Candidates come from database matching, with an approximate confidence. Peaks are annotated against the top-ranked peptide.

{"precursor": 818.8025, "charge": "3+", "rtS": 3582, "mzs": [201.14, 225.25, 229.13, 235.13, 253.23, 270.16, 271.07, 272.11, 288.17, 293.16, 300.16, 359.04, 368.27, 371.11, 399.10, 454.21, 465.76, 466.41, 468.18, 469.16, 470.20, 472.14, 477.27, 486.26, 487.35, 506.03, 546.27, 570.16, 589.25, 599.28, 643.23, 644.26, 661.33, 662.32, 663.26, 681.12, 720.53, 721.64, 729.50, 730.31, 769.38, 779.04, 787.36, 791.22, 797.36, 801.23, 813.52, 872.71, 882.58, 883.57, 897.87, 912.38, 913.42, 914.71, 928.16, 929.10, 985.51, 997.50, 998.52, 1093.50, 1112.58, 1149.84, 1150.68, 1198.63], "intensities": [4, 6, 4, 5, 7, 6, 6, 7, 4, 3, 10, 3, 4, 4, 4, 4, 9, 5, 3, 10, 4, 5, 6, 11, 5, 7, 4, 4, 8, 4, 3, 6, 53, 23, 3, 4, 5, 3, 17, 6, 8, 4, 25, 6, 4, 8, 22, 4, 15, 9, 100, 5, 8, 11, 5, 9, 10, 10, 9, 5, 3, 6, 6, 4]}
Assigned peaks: {"897.87": "y16++", "661.33": "b5+", "787.36": "b13++", "662.32": "b5+ isotope", "729.50": "b12++", "882.58": "y8+", "486.26": "y4+", "997.50": "y9+", "985.51": "b17++", "469.16": "y4-NH3+", "300.16": "y5++", "465.76": "b7++", "883.57": "y8+ isotope", "769.38": "y7+", "644.26": "b5-NH3+", "1149.84": "y20++", "487.35": "y4+ isotope", "546.27": "b4+", "470.20": "y4-NH3+ isotope", "288.17": "y2+", "599.28": "y5+", "1112.58": "y10+"}
Sequences that fit:
1. RIIYDLRPMALDDLGLIPTLR (confident, 99%)
PTMs: none
Chemical formula: C111H188N30O30S
Precursor error: +1.2 ppm
Matched intensity: 59%
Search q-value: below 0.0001
Protein match: Signal transduction histidine-protein kinase/phosphatase DegS (degS, P13799)
Position in protein: 238-258
Order taken from the database: I2-Y4, L6-R7, P8-L11, G15-L16, P18-T19, L20-R21

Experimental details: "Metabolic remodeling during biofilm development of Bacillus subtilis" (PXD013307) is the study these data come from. The sample originates from Bacillus subtilis subsp. subtilis NCIB 3610 = ATCC 6051 = DSM 10. Recorded for this sample: strain: NCIB 3610; material: pellicle biofilm cells; time: 28 h. For digestion, trypsin was used. Fragmentation was done with HCD. Fragments were measured at unit resolution, so match them within 0.5 m/z.